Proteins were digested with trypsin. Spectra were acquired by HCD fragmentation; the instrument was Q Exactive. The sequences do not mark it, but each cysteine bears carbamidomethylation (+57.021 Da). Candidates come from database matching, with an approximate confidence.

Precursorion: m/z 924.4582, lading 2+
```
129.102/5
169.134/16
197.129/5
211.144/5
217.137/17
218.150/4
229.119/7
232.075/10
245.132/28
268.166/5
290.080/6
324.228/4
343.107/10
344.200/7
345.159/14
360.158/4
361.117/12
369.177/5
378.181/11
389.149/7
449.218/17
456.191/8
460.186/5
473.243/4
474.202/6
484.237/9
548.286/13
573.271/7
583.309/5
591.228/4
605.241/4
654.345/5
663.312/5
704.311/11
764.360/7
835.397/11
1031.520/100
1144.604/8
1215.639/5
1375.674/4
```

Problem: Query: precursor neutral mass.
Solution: Mass (neutral) 1846.902 Da, computed as (m/z − 1.00728) × 2.

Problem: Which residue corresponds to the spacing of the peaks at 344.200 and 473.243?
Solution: Observed 129.043, residue mass 129.043, matched to glutamate (E).

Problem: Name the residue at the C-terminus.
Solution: Lysine, written K.

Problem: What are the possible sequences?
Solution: LMVECAIPVATDVACAK
Posterior probability: 0.99

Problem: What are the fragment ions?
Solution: y1-H2O at 129.102, int. PV-CO at 169.134, int. PV at 197.129, int. IP at 211.144, a2 at 217.137, y2 at 218.150, int. VE at 229.119, int. CA at 232.075, b2 at 245.132, int. PVA at 268.166, int. EC at 290.080, int. ECA-H2O at 343.107, b3 at 344.200, int. CAI at 345.159, int. MVE at 360.158, int. ECA at 361.117, y3 at 378.181, int. VEC at 389.149, y4 at 449.218, int. VECA at 460.186, b4 at 473.243, int. ECAI at 474.202, int. PVATD at 484.237, y5 at 548.286, int. PVATDV at 583.309, y6 at 663.312, b6 at 704.311, y7 at 764.360, y8 at 835.397, y10 at 1031.520, y11 at 1144.604, y12 at 1215.639, y13 at 1375.674